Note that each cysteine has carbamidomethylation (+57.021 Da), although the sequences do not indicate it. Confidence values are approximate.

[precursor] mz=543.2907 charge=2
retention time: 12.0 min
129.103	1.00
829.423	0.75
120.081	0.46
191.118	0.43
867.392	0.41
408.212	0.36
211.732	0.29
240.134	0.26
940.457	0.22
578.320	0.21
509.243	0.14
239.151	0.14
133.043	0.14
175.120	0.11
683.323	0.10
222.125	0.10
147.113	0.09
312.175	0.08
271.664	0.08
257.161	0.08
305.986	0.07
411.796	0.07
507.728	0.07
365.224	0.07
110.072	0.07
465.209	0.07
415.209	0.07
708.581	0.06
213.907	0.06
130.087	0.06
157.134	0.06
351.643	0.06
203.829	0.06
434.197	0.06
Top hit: KQPTHEFAK
Assignment confidence: 0.90
PTMs: none | Molecular formula: C49H76N14O14 | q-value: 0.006 | Protein's organism: Clostridioides difficile
Peak annotations: 110.07 [imm H]; 120.08 [imm F]; 129.10 [y1-18]; 130.09 [y1-17]; 147.11 [y1]; 239.15 [b2-18]; 240.13 [b2-17]; 257.16 [b2]; 365.22 [y3]; 415.21 [y7(2+)]; 465.21 [internal PTHE]; 829.42 [y7]; 940.46 [y8-17]

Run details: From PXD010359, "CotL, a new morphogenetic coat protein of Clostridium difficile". The sample under study is from Clostridioides difficile 630. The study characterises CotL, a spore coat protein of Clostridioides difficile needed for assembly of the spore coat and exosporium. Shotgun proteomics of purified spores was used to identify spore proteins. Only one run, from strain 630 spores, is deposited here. Conditions of this sample: strain: 630; material: spores; extract: total spore proteins, urea 8 M. The protease used was trypsin. Spectra were acquired by HCD fragmentation; the instrument was Q Exactive HF.